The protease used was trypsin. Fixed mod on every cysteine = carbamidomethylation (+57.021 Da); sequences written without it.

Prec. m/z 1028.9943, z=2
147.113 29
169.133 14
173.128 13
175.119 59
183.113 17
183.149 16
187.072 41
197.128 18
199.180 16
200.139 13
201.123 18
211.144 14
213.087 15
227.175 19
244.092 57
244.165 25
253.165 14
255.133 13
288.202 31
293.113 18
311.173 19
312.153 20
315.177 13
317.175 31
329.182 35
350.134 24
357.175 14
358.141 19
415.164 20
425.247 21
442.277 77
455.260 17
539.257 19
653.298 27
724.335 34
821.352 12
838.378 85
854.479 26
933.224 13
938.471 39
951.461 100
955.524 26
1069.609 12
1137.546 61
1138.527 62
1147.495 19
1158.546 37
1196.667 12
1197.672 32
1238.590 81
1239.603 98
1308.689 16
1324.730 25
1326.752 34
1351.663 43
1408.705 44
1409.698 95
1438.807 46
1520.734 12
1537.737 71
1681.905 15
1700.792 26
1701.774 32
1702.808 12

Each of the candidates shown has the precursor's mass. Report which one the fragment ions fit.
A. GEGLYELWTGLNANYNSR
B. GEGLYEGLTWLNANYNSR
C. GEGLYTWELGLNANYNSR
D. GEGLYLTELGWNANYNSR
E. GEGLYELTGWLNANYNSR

The peptide is GEGLYEGLTWLNANYNSR (B). The b and y ion matches total 12 for A, 15 for B, 11 for C, 10 for D and 13 for E.

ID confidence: almost certain
Assignments: y1 = 175.12; y4 = 539.26; y5 = 653.30; y6 = 724.34; y7 = 838.38; y8 = 951.46; y9 = 1137.55; y10 = 1238.59; y11 = 1351.66; y12 = 1408.71; y13 = 1537.74; y14 = 1700.79; b2 = 187.07; b3 = 244.09; b4 = 357.18; y7-NH3 = 821.35; a4 = 329.18; internal YEG = 350.13; y10 isotope = 1239.60
Apparently also in the isolation window: QVM[Oxidation]GWIQQLTGQNIPLGR [z=2] - y4 = 442.28; y8 = 854.48; y9 = 955.52; y11 = 1196.67; y12 = 1324.73